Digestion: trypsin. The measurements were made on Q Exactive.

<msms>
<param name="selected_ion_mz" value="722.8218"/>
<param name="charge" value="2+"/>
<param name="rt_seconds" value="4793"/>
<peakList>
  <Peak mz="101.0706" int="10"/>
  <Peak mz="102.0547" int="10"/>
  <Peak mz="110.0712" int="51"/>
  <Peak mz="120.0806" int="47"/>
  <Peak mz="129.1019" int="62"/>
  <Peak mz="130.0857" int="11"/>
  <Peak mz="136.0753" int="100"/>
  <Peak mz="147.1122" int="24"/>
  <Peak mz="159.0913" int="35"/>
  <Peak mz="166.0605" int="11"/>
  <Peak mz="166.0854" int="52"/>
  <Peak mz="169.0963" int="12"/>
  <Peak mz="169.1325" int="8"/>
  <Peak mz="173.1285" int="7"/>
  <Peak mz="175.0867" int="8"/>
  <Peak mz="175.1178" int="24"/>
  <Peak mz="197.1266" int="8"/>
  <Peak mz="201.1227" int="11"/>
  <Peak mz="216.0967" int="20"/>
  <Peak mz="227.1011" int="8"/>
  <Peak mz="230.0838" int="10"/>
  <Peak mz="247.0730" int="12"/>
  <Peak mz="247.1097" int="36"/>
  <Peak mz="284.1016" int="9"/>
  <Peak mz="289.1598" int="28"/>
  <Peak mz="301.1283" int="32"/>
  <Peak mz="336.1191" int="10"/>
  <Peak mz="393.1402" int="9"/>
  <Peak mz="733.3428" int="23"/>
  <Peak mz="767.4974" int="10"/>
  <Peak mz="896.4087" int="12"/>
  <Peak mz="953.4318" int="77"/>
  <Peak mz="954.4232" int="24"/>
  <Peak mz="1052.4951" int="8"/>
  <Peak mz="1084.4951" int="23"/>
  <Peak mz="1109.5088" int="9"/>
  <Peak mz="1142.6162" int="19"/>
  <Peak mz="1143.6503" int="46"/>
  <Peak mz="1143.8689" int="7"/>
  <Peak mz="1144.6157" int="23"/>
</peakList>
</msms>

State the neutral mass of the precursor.
1443.629 Da = 2 × (m/z − 1.00728).

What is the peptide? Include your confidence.
DGYGVGYSIEDNR [99%]

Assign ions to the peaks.
immonium E at 102.0547, immonium Y at 136.0753, y1 at 175.1178, y2 at 289.1598, b3 at 336.1191, b4 at 393.1402, y6 at 733.3428, y7 at 896.4087, y8 at 953.4318, y9 at 1052.4951, y10 at 1109.5088

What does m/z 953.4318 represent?
The annotation at m/z 953.4318 is y8, which stands for the last 8 residues (GYSIEDNR), charge 1+.

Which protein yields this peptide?
CPT2 (MEDL_45356, A0A8S3TUW5), residues 597 to 609.